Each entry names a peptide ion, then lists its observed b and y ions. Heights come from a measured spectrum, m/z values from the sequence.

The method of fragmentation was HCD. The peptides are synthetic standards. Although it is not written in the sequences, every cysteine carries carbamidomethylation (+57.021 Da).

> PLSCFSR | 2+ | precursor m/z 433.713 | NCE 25
175.119 16 y1
211.144 192 b2
262.151 15 y2
285.129 4 y4 2+
298.176 37 b3
328.645 6 y5 2+
385.187 14 y6 2+
409.219 32 y3
458.207 7 b4
569.250 88 y4
605.275 2 b5
656.282 999 y5
692.307 1 b6
769.366 379 y6

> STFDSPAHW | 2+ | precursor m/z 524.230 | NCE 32
189.087 571 b2
205.097 429 y1
255.627 14 y4 2+
299.143 16 y5 2+
336.155 13 b3
342.156 916 y2
413.193 137 y3
430.190 31 y7 2+
510.246 687 y4
597.278 999 y5
712.305 969 y6
859.373 950 y7
960.421 29 y8

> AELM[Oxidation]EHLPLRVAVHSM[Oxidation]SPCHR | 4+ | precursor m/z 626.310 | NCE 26
175.119 258 y1
201.087 776 b2
314.171 132 b3
445.684 374 y7 2+
461.206 90 b4
554.949 464 y14 3+
569.261 248 y4
592.643 257 y15 3+
616.315 109 b16 3+
638.330 564 y16 3+
645.326 173 b17 3+
653.353 104 b11 2+
656.293 170 y5
681.344 334 y17 3+
688.871 72 b12 2+
730.356 737 y18 3+
731.020 720 b19 3+
768.050 999 y19 3+
776.706 91 b20 3+
803.329 103 y6
806.935 113 b14 2+
811.065 79 y20 3+
831.919 232 y14 2+
840.392 98 b7
888.461 83 y15 2+
890.361 115 y7

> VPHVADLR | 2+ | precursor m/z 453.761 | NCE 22
175.119 26 y1
197.128 81 b2
288.203 446 y2
334.187 50 b3
355.701 999 y6 2+
403.230 9 y3
404.227 430 y7 2+
433.256 28 b4
474.267 77 y4
573.336 89 y5
619.320 231 b6
710.394 151 y6

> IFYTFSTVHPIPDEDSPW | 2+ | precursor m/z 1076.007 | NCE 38
205.097 221 y1
261.160 248 b2
302.150 999 y2
389.182 54 y3
424.223 41 b3
525.271 62 b4
824.406 46 b14 2+
845.331 75 y7
1096.546 73 b9
1193.599 25 b10